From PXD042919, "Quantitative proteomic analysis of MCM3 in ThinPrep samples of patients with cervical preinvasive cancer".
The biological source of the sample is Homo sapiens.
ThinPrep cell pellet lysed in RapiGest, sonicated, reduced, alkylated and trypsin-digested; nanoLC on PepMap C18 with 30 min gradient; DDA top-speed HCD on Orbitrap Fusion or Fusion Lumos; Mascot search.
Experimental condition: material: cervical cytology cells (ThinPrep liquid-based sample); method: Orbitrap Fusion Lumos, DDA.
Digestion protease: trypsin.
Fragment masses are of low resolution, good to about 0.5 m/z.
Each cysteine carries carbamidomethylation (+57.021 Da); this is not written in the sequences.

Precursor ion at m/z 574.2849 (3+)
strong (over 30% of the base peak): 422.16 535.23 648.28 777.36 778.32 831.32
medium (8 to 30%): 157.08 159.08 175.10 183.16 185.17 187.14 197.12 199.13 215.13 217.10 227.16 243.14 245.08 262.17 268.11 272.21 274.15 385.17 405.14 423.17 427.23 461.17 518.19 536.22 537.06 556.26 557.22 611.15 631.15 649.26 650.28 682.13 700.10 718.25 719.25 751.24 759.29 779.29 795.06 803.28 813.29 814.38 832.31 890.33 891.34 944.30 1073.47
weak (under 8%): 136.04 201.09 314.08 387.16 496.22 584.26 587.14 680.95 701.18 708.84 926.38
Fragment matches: 175.10 (y1) | 262.17 (y2) | 422.16 (y3) | 535.23 (y4) | 268.11 (y4^2+) | 648.28 (y5) | 777.36 (y6) | 890.33 (y7) | 272.21 (b3) | 387.16 (b4) | 631.15 (b6) | 718.25 (b7) | 831.32 (b8) | 1073.47 (b10) | 157.08 (y1-18) | 245.08 (y2-17) | 405.14 (y3-17) | 518.19 (y4-17) | 813.29 (b8-18) | 926.38 (b9-18) | 423.17 (y3 M+1) | 536.22 (y4 M+1) | 649.26 (y5 M+1) | 719.25 (b7 M+1) | 778.32 (y6 M+1) | 832.31 (b8 M+1) | 891.34 (y7 M+1)
Suggested sequence: LGTDEDSLIEIICSR
Assignment confidence: 98%
Mods: only the fixed ones; Formula: C71H121N19O28S; Calculated monoisotopic mass: 1719.8349 Da; Error: -1.2 ppm; Explained intensity: 63%; Specificity: one end was not made by the enzyme